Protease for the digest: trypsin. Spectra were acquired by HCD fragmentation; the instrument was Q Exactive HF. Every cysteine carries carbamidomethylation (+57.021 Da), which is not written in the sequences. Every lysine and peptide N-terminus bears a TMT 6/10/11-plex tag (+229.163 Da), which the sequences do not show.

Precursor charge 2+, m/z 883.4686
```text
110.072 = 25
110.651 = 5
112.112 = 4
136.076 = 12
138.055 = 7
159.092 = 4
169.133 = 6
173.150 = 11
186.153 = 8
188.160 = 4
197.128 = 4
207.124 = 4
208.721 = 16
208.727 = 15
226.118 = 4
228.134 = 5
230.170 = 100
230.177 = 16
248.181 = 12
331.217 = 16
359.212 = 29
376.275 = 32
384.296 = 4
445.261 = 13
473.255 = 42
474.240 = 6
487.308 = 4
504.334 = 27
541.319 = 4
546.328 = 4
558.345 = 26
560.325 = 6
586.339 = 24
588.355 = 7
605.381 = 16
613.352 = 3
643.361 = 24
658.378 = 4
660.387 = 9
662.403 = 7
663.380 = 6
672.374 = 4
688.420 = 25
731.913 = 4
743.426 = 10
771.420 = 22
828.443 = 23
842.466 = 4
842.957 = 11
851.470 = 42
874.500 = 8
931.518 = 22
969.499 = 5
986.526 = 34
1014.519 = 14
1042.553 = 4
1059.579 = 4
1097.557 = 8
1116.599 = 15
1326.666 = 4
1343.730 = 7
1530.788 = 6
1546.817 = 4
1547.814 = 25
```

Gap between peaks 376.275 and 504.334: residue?
A difference of 128.059 is observed; it matches glutamine (Q), residue mass 128.059.

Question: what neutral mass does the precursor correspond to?
From (m/z − 1.00728) × 2 we get 1764.923 Da.

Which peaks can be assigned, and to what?
y1+ 376.275; y2+ 504.334; y3+ 605.381; b1+ 359.212; b2+ 473.255; b3+ 586.339; b4+ 643.361; b5+ 771.420; b6+ 828.443; b7+ 1014.519; y2-NH3+ 487.308; y3-NH3+ 588.355; y4-CH4SO+ 688.420; y5-CH4SO+ 874.500; y6-CH4SO+ 931.518; y7-CH4SO+ 1059.579; y8-CH4SO+ 1116.599; y10-CH4SO+ 1343.730; b8-CH4SO+ 1097.557; b10-CH4SO+ 1326.666; a1+ 331.217; a2+ 445.261; a3+ 558.345; a5+ 743.426; a7+ 986.526; parent-CH4SO++ 851.470; immonium W 159.092; whole tag 230.170

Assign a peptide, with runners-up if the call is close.
ENLGQGWM(+15.99)TQK
Conf.: very high, 99%

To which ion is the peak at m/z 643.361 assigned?
Peak at m/z 643.361, assigned b4+: the first 4 residues (ENLG), charge 1+.